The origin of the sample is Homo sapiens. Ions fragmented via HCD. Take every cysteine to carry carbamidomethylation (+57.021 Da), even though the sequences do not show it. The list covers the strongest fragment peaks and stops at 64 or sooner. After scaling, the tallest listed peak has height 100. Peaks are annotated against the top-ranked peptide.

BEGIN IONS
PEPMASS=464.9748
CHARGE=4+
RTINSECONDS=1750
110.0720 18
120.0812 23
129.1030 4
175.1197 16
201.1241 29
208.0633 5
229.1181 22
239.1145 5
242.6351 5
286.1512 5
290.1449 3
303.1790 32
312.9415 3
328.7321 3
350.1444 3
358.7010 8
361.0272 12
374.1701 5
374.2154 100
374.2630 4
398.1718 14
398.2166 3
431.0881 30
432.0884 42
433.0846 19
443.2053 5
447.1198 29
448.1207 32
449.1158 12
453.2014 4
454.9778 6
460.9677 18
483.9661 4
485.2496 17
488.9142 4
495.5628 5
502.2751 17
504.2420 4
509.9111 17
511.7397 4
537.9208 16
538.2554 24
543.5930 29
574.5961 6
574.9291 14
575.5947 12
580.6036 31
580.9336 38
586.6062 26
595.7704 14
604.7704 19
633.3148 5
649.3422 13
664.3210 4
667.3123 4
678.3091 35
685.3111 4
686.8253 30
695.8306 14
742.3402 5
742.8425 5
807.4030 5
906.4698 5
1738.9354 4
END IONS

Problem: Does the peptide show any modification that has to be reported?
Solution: Yep: oxidation on M7.

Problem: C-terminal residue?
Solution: The residue is arginine (R).

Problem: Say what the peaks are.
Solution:
  175.12 y1+
  303.18 y2+
  374.22 y3+
  502.28 y4+
  649.34 y5+
  807.40 y7+
  695.83 y12++
  509.91 y13+++
  543.59 y14+++
  586.61 y15+++
  229.12 b2+
  538.26 b5+
  667.31 b6+
  604.77 b11++
  678.31 b12++
  742.34 b13++
  286.15 y2-NH3+
  485.25 y4-NH3+
  686.83 y12-H2O++
  595.77 b11-H2O++
  201.12 a2+
  239.11 internal TH
  443.21 internal HSAF
  110.07 Imm-H
  120.08 Imm-F
  742.84 b13++ iso1

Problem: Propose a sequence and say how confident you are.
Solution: VETHAEM[Oxidation]VHSAFQAQR (confident)

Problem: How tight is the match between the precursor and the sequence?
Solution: +3.5 ppm, based on a calculated m/z of 464.9732.